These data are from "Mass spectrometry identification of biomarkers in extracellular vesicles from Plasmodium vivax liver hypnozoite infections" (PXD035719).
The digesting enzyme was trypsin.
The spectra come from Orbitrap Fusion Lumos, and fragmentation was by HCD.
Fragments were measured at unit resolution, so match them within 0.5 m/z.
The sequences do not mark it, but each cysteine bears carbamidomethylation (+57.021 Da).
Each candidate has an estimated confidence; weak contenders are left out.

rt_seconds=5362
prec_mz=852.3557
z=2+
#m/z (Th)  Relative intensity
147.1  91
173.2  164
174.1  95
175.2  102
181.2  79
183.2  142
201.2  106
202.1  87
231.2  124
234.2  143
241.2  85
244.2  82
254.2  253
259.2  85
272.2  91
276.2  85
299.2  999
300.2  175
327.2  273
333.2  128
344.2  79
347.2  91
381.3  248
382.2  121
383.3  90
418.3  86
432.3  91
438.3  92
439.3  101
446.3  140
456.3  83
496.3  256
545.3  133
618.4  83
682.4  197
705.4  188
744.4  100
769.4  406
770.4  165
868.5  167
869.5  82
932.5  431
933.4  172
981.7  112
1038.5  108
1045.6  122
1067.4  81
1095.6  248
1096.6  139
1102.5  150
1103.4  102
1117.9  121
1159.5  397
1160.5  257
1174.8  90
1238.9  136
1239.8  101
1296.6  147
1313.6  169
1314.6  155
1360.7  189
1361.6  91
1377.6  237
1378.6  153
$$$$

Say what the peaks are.
147.1 y(1)
234.2 y(2)
299.2 a(2)
327.2 b(2)
381.3 y(3)
496.3 y(4)
545.3 b(3)
682.4 y(5)
744.4 a(6)
769.4 y(6)
770.4 y(6) 13C
932.5 y(7)
933.4 y(7) 13C
1045.6 y(8)
1102.5 y(9)
1103.4 y(9) 13C
1159.5 y(10)
1160.5 y(10) 13C
1360.7 y(11)-NH3
1361.6 y(11)-NH3 13C
1377.6 y(11)
1378.6 y(11) 13C

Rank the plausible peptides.
YYW[Dioxidation]GGLYSWDM[Oxidation]SK, probability 0.90

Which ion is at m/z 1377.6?
m/z 1377.6 = y(11); the last 11 residues (WGGLYSWDMSK), charge 1+.

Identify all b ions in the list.
b2 and b3.

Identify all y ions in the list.
y1, y2, y3, y4, y5, y6, y7, y8, y9, y10 and y11.